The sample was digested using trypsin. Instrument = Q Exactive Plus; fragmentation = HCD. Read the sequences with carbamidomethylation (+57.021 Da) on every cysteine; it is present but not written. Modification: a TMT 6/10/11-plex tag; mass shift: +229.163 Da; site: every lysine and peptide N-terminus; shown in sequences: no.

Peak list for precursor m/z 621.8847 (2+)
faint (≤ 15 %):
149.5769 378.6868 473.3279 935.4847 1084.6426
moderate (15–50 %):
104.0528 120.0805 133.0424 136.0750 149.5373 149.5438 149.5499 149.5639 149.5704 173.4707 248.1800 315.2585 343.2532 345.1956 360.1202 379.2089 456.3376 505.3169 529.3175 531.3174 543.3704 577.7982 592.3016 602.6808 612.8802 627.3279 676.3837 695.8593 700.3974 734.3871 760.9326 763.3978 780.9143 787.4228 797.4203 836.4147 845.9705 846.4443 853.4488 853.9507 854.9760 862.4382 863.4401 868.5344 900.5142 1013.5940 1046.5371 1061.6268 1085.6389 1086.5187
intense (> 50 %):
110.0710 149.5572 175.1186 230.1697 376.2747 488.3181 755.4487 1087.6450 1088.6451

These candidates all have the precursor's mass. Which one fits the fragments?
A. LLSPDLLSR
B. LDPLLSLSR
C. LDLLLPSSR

It is A, LLSPDLLSR.

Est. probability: 0.99
Fragment assignments:
ion	m/z
whole tag	230.1697
b_5	755.4487
y_4	488.3181
y_1	175.1186
y_8	900.5142
b_1	343.2532
b_6	868.5344
b_3	543.3704
a_1	315.2585
parent-H2O 2+	612.8802
y_6	700.3974
b_2	456.3376
y_7	787.4228
Apparently also in the isolation window: GLEFCVLSEGLRPR [z=3] - b_3 529.3175, b_4 676.3837, b_5 836.4147, b_6 935.4847